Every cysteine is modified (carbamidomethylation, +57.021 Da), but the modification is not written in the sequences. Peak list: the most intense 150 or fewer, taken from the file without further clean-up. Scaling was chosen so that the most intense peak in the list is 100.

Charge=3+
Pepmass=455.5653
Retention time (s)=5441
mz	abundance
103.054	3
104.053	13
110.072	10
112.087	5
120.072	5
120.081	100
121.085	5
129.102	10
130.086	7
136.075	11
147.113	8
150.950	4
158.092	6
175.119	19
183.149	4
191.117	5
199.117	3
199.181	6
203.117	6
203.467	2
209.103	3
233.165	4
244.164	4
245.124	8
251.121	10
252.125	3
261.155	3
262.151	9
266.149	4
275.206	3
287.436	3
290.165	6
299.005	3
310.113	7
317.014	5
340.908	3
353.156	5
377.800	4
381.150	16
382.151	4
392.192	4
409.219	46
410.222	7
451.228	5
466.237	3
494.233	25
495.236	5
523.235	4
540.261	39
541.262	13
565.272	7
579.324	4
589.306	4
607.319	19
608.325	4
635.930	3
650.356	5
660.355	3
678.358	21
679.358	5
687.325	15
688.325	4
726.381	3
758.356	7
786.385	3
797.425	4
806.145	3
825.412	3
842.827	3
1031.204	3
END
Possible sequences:
1. N[+0.9840]GHALLAFMFSR	0.98
Modified residues: deamidation on N1 | Chemical formula: C62H93N17O16S | Theoretical neutral mass: 1363.6707 Da | Precursor error: +2.5 ppm | Share of listed intensity explained: 72% | Cleavages seen: 9 of 11 | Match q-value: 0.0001 | Measured neutral mass: 1363.674 Da
Peaks accounted for: immonium F 120.08, y3 409.22, y4 540.26, b5 494.23, b7 678.36, y1 175.12, b6 607.32, b4 381.15, y5 687.33, y4 13C 541.26, immonium M 104.05, immonium H 110.07, y2 262.15, y2-NH3 245.12, y3 13C 410.22, y6 758.36, b3 310.11, y1-NH3 158.09, b5 13C 495.24, immonium F 13C 121.09, immonium R-NH3 112.09, a7 650.36, b7 13C 679.36, a4 353.16, y5 13C 688.33, a6 579.32, b4 13C 382.15, b6 13C 608.33, y4-NH3 523.24, y3-NH3 392.19, b6-H2O 589.31, a5 466.24, HA internal 209.10

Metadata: Sample origin: Homo sapiens. VCaP cells lysed in 5% SDS, trypsin digestion (S-trap), high-pH reverse phase fractionation into 6 fractions, 2 h nanoLC-MS/MS on Q Exactive Plus, label-free quantification with MaxQuant. Conditions of this sample: strain: VCaP; material: prostate cancer cell line. The sample was digested using trypsin. The instrument was Q Exactive Plus, and the fragmentation method was HCD.